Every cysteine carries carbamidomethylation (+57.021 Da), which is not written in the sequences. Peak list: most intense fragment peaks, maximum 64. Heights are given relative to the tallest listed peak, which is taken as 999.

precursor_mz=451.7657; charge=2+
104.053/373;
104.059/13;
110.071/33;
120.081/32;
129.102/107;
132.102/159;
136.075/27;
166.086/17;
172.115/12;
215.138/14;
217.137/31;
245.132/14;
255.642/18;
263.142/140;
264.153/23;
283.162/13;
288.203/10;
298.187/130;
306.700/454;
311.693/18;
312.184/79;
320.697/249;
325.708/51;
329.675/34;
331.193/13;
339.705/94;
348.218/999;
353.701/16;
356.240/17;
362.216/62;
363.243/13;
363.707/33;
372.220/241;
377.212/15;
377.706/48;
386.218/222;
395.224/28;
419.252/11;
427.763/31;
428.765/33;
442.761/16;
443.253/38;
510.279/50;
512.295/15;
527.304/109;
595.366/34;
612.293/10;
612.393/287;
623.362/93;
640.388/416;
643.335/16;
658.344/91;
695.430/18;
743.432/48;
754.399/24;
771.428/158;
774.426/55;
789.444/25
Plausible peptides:
  KARGNIML, 0.99
Mods: none
Monoisotopic mass: 901.5168 Da
Matched intensity: 49%
Cleavages seen: 5 of 7
Source protein: Peroxisomal multifunctional enzyme type 2 (HSD17B4, P51659)
Taxon: Homo sapiens
Ion assignments: 104.053 = immonium M; 132.102 = y_1; 245.132 = y_2-18; 255.642 = b_5-17(2+); 263.142 = y_2; 264.153 = b_5(2+); 311.693 = b_6-18(2+); 312.184 = b_6-17(2+); 320.697 = b_6(2+); 356.240 = b_3; 377.212 = b_7-18(2+); 377.706 = b_7-17(2+); 386.218 = b_7(2+); 442.761 = precursor-18(2+); 443.253 = precursor-17(2+); 510.279 = b_5-17; 527.304 = b_5; 612.393 = a_6; 623.362 = b_6-17; 640.388 = b_6; 743.432 = a_7; 754.399 = b_7-17; 771.428 = b_7; 774.426 = y_7

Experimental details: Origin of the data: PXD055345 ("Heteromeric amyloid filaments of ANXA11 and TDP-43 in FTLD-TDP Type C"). Species sampled: Homo sapiens. Recorded for this sample: material: prefrontal cortex, sarkosyl-insoluble filament extract; clinical group: FTLD-TDP type C; extract: sarkosyl-insoluble, chymotrypsin digest; fraction: 4. Cleavage enzyme: chymotrypsin. For these measurements the instrument was Q Exactive Plus and fragmentation was done by HCD.